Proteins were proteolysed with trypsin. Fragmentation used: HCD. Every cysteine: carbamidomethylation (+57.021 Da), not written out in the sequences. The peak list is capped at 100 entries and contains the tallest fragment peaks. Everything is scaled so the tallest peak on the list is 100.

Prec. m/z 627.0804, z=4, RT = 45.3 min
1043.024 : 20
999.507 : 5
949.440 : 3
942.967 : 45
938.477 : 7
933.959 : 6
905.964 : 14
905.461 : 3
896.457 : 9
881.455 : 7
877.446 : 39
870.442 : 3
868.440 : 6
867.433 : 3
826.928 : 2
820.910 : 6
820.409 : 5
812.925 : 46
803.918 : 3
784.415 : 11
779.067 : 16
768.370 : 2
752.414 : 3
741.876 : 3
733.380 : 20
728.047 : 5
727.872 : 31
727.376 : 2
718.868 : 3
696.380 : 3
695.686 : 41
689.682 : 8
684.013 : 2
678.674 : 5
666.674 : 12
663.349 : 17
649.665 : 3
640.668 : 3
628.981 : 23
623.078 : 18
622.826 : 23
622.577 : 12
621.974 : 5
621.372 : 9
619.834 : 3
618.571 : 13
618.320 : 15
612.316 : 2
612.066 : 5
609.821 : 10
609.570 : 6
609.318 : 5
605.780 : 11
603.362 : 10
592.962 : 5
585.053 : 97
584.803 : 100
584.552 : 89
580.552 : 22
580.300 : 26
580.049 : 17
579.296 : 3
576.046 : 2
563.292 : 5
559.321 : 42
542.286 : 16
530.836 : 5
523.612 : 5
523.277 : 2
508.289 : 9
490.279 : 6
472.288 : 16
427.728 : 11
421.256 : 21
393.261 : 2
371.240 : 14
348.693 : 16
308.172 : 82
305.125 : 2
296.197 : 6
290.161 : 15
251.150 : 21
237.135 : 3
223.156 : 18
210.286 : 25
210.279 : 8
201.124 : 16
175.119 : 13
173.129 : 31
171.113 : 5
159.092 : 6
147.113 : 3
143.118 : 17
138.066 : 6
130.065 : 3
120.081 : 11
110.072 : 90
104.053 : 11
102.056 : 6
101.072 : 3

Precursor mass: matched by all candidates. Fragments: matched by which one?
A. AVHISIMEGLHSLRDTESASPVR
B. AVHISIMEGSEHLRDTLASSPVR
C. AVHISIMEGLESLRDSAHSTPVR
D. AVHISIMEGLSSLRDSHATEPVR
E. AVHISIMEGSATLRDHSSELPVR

Best fit: C
Matched ions (b and y): 24 for A, 24 for B, 36 for C, 25 for D and 23 for E.

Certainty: secure, 99%
Interpreted peaks: Imm-E 102.056, Imm-M 104.053, Imm-H 110.072, a2 143.118, b2 171.113, int(IS-CO) 173.129, y1 175.119, int(IS) 201.124, int(HI-CO) 223.156, int(VH) 237.135, int(HI) 251.150, b3-H2O 290.161, b3 308.172, y6++ 348.693, y3 371.240, a4 393.261, b4 421.256, y8++ 427.728, y4 472.288, b5-H2O 490.279, b5 508.289, y14+++ 523.277, y15+++ 542.286, y5 559.321, y10++ 563.292, b16+++ 580.300, y21++++ 584.552, y21++++ 13C 584.803, y21++++ 13C2 585.053, b6-H2O 603.362, y22++++ 609.318, y22++++ 13C 609.570, y22++++ 13C2 609.821, y11++ 619.834, b6 621.372, precursor-H2O++++ 622.577, precursor-NH3++++ 622.826, precursor-NH3++++ 13C 623.078, y17+++ 628.981, b18+++ 649.665, y12++ 663.349, y18+++ 666.674, b19+++ 678.674, y19+++ 695.686, y6 696.380, y13-H2O++ 718.868, y13++ 727.872, y20+++ 733.380, b7 752.414, y21+++ 779.067, y14++ 784.415, y15-H2O++ 803.918, y15++ 812.925, y16-H2O++ 868.440, y16++ 877.446, b8 881.455, b17-H2O++ 896.457, b17++ 905.461, y17-H2O++ 933.959, b9 938.477, y17++ 942.967, y18++ 999.507, y19++ 1043.024